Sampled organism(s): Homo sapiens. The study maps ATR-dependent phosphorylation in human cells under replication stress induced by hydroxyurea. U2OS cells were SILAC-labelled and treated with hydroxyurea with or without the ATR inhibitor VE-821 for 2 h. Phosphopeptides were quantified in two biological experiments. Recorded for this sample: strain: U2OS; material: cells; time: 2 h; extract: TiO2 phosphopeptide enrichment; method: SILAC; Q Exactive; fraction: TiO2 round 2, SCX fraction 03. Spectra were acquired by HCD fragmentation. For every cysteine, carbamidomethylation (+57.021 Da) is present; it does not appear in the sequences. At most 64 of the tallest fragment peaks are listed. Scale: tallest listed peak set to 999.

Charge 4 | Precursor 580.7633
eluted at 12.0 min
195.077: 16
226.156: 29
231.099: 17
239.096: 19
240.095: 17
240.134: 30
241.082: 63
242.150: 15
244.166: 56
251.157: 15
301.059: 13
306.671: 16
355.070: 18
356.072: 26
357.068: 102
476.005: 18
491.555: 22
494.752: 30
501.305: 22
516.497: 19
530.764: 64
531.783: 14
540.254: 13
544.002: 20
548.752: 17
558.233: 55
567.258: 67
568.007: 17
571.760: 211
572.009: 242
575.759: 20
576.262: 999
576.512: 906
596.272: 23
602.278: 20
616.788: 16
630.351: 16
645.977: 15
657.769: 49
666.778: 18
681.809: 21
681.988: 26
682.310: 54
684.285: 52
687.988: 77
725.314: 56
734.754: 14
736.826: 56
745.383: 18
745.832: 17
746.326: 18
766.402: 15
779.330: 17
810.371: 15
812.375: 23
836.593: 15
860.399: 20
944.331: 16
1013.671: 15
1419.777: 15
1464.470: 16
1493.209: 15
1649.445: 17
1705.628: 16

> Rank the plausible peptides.
1. EEEKGEKEEEN(+0.98)KDDEEKPK (99%)

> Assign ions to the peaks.
y_2-H2O 226.16; a_2 231.10; b_2-H2O 241.08; y_4-H2O++ 242.15; y_2 244.17; y_4++ 251.16; y_5-H2O++ 306.67; y_8++ 494.75; y_4 501.31; y_13+++ 540.25; parent-H2O++++ 576.26; parent-NH3++++ 576.51; y_15+++ 602.28; y_10++ 616.79; y_5 630.35; b_11-H2O++ 657.77; b_11++ 666.78; b_6-H2O 684.29; y_17+++ 687.99; b_18+++ 725.31; y_12-H2O++ 736.83; y_6 745.38; y_12++ 745.83; b_13-H2O++ 779.33; b_7-H2O 812.38; y_7 860.40

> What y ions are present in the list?
y2, y4, y5, y6, y7, y8, y10, y12, y13, y15 and y17.

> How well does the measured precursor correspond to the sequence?
Calculation gives m/z 580.7632, hence an error of +0.1 ppm.

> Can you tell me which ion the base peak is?
m/z 576.262 = parent-H2O++++; the whole peptide after loss of water.